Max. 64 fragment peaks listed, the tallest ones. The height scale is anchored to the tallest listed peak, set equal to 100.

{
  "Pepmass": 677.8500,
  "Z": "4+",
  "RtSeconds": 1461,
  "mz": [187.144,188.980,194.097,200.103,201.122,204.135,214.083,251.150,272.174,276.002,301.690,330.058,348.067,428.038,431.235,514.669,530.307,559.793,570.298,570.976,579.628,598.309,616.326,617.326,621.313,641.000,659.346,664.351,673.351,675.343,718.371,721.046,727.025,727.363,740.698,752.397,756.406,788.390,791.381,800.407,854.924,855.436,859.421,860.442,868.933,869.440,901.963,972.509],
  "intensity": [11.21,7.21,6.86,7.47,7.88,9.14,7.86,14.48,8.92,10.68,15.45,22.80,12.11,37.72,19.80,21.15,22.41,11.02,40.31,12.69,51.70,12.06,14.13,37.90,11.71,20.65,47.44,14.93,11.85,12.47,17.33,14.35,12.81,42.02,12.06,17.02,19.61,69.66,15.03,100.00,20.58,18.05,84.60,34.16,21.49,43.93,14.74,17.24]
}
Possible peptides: unknown
Neutral mass: 2707.371 Da

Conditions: The sample derives from Caulobacter vibrioides NA1000. Protease: trypsin. Instrument: Q Exactive, HCD.